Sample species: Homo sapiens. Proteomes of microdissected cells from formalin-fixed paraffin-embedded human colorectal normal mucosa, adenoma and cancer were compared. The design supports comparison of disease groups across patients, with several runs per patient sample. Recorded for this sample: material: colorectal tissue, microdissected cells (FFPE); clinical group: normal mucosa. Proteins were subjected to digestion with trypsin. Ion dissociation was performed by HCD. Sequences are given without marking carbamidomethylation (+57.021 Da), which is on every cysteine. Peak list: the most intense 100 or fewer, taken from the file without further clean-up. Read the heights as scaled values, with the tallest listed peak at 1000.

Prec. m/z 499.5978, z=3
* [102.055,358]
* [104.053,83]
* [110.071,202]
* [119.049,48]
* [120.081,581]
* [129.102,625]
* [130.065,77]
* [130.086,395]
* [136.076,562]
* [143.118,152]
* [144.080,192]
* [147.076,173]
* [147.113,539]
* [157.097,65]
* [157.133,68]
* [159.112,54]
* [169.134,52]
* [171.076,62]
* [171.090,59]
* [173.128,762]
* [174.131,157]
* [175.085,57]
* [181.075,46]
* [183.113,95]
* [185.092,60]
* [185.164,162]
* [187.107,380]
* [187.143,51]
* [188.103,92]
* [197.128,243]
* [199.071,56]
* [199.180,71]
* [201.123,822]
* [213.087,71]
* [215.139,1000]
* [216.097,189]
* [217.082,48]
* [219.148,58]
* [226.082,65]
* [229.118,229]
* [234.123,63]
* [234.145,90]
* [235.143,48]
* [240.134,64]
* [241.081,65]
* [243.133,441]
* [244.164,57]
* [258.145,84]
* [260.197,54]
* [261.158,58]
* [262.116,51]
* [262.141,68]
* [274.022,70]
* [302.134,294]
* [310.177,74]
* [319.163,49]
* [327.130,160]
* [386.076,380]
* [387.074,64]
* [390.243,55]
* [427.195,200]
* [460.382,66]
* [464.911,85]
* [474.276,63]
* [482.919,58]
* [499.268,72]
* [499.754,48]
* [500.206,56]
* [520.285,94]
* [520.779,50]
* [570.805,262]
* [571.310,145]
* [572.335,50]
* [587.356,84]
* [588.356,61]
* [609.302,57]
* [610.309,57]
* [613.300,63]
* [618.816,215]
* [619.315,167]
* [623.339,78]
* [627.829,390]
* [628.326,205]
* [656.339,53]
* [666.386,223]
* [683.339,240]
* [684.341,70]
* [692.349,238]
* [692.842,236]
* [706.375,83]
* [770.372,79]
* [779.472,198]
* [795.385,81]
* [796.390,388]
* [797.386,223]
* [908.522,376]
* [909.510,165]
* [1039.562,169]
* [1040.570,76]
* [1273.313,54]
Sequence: LENTMELYRLSK
Confidence: 0.99
Modified residues: none
Molecular formula: C65H109N17O21S
Cleavages seen: 9 of 11
Measured neutral mass: 1495.772 Da
Fragment assignments: imm E = 102.055; imm M = 104.053; y(1)-H2O = 129.102; y(1)-NH3 = 130.086; imm Y = 136.076; y(1) = 147.113; a(2) = 215.139; y(2) = 234.145; b(2) = 243.133; y(6)^2+ = 390.243; y(8)^2+ = 520.285; y(9)^2+ = 570.805; y(9)^2+ 13C = 571.310; y(10)-H2O^2+ = 618.816; y(10)-H2O^2+ 13C = 619.315; y(10)^2+ = 627.829; y(10)^2+ 13C = 628.326; y(5) = 666.386; y(11)-H2O^2+ = 683.339; y(11)^2+ = 692.349; y(6) = 779.472; y(7) = 908.522; y(8) = 1039.562; y(8) 13C = 1040.570